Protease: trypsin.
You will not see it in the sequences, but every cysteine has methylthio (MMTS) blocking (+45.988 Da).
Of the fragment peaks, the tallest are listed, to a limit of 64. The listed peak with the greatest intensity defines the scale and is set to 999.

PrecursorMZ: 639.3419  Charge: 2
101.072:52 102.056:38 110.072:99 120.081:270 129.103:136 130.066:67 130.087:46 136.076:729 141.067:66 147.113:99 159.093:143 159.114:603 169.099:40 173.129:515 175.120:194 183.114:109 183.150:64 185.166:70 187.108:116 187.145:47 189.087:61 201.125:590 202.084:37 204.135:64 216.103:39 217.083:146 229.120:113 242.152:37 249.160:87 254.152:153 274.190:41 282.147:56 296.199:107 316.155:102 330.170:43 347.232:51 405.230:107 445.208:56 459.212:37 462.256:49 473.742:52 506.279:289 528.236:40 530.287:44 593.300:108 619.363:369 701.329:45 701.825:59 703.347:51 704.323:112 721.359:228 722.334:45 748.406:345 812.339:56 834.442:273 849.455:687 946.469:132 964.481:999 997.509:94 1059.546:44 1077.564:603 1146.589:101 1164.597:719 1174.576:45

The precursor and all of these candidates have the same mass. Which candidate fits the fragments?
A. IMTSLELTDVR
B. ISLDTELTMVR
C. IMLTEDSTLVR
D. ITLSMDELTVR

Chosen: B (ISLDTELTMVR). Matches among the b and y ions: 3 for A, 12 for B, 3 for C and 3 for D.

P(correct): 99%
Interpreted peaks:
175.120 y1
274.190 y2
405.230 y3
506.279 y4
619.363 y5
748.406 y6
849.455 y7
964.481 y8
1077.564 y9
1164.597 y10
201.125 b2
530.287 b5
946.469 y8-H2O
473.742 y8-H2O^2
1146.589 y10-H2O
183.114 b2-H2O
296.199 b3-H2O
173.129 a2
189.087 int. DT-CO
217.083 int. DT
229.120 int. LD
330.170 int. LDT
459.212 int. LDTE
102.056 Imm-E